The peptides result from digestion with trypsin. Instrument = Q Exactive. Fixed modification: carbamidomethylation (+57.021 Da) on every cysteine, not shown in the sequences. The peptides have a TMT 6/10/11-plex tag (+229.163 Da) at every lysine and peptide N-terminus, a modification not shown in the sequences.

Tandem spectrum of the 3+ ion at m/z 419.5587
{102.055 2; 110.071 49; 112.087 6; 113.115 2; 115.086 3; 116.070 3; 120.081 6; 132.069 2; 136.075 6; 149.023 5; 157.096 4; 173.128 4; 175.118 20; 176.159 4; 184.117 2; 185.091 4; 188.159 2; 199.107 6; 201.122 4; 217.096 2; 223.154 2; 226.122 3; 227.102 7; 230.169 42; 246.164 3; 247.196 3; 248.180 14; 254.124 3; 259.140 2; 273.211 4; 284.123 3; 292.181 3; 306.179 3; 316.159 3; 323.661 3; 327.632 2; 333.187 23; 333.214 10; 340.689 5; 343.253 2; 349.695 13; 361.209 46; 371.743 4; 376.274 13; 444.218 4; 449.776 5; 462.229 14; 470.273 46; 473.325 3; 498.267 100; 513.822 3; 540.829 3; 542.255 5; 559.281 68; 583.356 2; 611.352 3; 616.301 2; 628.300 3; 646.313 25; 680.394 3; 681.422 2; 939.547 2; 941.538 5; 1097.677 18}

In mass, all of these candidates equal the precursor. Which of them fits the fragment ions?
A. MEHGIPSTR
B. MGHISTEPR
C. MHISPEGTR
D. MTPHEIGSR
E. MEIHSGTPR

Answer: C

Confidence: 99%
Labelled peaks: 102.055 (imm. E), 110.071 (imm. H), 112.087 (imm. R-NH3), 157.096 (internal-SP-CO), 173.128 (internal-IS-CO), 175.118 (y1), 185.091 (internal-SP), 199.107 (internal-PE-CO), 201.122 (internal-IS), 227.102 (internal-PE), 230.169 (cleaved tag), 259.140 (y2-NH3), 284.123 (internal-PEG), 306.179 (b3^2), 316.159 (y3-NH3), 323.661 (y6^2), 333.187 (y3), 333.214 (a1), 340.689 (b4-H2O^2), 349.695 (b4^2), 361.209 (b1), 444.218 (y4-H2O), 462.229 (y4), 470.273 (a2), 498.267 (b2), 542.255 (y5-NH3), 559.281 (y5), 583.356 (a3), 611.352 (b3), 628.300 (y6-H2O), 646.313 (y6)